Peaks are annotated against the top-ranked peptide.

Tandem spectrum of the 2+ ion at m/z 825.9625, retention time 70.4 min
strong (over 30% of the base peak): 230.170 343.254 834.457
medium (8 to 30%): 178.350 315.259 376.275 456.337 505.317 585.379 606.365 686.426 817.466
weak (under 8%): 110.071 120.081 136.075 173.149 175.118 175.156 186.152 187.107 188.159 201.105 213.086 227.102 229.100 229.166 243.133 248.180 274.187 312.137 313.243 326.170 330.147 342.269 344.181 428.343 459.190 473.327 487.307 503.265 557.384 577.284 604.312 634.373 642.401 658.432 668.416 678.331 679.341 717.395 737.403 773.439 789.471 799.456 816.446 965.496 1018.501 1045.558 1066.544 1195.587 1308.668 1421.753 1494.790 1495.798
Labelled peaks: 376.275 = y1 +K(+229.16), 505.317 = y2 +E, 606.365 = y3 +T, 737.403 = y4 +M, 834.457 = y5 +P, 965.496 = y6 +M, 1066.544 = y7 +T, 1195.587 = y8 +E, 1308.668 = y9 +I, 343.254 = b1 +(+229.16)-I, 456.337 = b2 +I, 585.379 = b3 +E, 686.426 = b4 +T, 817.466 = b5 +M, 1045.558 = b7 +PM, 487.307 = y2-H2O, 816.446 = y5-H2O, 668.416 = b4-H2O, 799.456 = b5-H2O, 315.259 = a1, 428.343 = a2, 557.384 = a3, 658.432 = a4, 789.471 = a5, 201.105 = internal-MP-CO, 229.100 = internal-MP, 243.133 = internal-IE, 312.137 = internal-TMP-H2O, 326.170 = internal-IET-H2O, 330.147 = internal-TMP, 344.181 = internal-IET, 459.190 = internal-ETMP, 230.170 = whole tag
Likeliest peptide: (+229.16)-IIETMPMTEK(+229.16), 99%
PTMs: a TMT 6/10/11-plex tag on the N-terminus and a TMT 6/10/11-plex tag on K10; Chemical formula: C67[13C]8H129N13[15N]2O21S2; Calculated mass: 1649.9138 Da; Error: -2.0 ppm; Bonds covered: 9 of 9; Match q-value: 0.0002

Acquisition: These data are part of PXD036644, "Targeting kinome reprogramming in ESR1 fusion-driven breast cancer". Species listed for the study: Homo sapiens and Mus musculus. Conditions of this sample: material: patient-derived xenograft tumor; clinical group: ER-positive breast cancer; fraction: 05. The enzyme used for digestion was trypsin. The instrument was LTQ Orbitrap, and the fragmentation method was HCD.